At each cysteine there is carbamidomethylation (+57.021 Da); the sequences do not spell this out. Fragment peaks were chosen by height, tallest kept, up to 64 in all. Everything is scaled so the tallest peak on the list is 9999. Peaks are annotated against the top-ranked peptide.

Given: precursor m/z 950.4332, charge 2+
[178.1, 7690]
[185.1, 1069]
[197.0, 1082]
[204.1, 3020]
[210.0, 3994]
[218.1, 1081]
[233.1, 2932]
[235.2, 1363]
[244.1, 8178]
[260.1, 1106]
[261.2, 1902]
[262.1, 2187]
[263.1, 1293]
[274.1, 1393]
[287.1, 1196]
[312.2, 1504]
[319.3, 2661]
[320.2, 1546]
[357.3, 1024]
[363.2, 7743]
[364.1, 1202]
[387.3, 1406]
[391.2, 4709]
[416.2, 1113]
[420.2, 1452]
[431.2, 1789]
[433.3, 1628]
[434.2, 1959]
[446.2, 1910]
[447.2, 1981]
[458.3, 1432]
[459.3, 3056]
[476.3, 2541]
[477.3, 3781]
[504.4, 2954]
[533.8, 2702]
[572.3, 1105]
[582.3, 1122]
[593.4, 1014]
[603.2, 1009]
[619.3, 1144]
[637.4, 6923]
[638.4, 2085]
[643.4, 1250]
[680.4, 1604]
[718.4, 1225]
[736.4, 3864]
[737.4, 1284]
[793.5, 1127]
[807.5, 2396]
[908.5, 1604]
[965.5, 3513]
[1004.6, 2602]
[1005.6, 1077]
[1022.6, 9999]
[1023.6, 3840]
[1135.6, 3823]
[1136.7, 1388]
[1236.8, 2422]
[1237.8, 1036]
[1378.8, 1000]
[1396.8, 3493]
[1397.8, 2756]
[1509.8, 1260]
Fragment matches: 204.1 [y2 +GK] | 319.3 [y3 +D] | 420.2 [y4 +T] | 477.3 [y5 +G] | 637.4 [y6 +C] | 736.4 [y7 +V] | 807.5 [y8 +A] | 908.5 [y9 +T] | 965.5 [y10 +G] | 1022.6 [y11 +G] | 1135.6 [y12 +L] | 1236.8 [y13 +T] | 1396.8 [y14 +C] | 1509.8 [y15 +I] | 244.1 [b3 +AGD] | 391.2 [b4 +F] | 504.4 [b5 +I] | 459.3 [y5-H2O] | 619.3 [y6-H2O] | 718.4 [y7-H2O] | 1004.6 [y11-H2O] | 363.2 [a4] | 476.3 [a5] | 638.4 [y6 M+1] | 1005.6 [y11-H2O M+1] | 1023.6 [y11 M+1] | 1136.7 [y12 M+1] | 1237.8 [y13 M+1] | 1397.8 [y14 M+1]
Call: AGDFICTLGGTAVCGTDGK
Match confidence: 99%
Elemental formula: C78H126N22O29S2
Theoretical neutral mass: 1898.8502 Da
Mass error: +0.8 ppm
Matched intensity: 62%
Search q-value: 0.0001
Precursor neutral mass: 1898.852 Da
Residues whose order the peaks leave open: A1-D3, G18-K19

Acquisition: Proteins were proteolysed with trypsin. Acquired with HCD fragmentation. Fragment tolerance: 0.5 m/z.